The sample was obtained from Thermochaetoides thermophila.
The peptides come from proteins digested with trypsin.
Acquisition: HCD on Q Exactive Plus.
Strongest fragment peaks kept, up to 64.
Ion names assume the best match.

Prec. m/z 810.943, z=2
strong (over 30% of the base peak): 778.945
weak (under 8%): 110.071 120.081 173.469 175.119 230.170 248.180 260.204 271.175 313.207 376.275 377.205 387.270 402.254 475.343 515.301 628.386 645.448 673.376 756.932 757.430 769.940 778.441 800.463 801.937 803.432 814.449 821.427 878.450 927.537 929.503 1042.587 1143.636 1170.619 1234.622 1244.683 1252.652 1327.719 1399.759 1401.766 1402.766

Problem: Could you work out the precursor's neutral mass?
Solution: 1619.871 Da, which is the difference m/z − 1.00728 multiplied by 2.

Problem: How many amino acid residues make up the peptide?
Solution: 12 residues in total.

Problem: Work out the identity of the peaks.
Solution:
- y1, 175.119
- tag ion, 230.170
- y2-NH3, 271.175
- b1, 377.205
- y3, 387.270
- b3-CH4SO, 515.301
- b4-CH4SO, 628.386
- b5-CH4SO, 757.430
- precursor-CH4SO²⁺, 778.945
- y7, 800.463
- precursor-H2O²⁺, 801.937
- b6-CH4SO, 814.449
- b5, 821.427
- b6, 878.450
- b7-CH4SO, 927.537
- y8, 929.503
- y9, 1042.587
- y10, 1143.636
- b9-CH4SO, 1170.619
- b9, 1234.622
- y11, 1244.683

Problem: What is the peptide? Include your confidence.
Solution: [TMT6plex]-M[Oxidation]TTLEGLQDVLR - 99%

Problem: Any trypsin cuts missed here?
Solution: No site was missed.

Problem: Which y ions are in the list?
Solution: y1, y3, y7, y8, y9, y10 and y11.

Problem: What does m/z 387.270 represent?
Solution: Peak m/z 387.270 -> y3: the last 3 residues (VLR), charge 1+.

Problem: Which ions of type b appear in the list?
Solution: b1, b5, b6 and b9.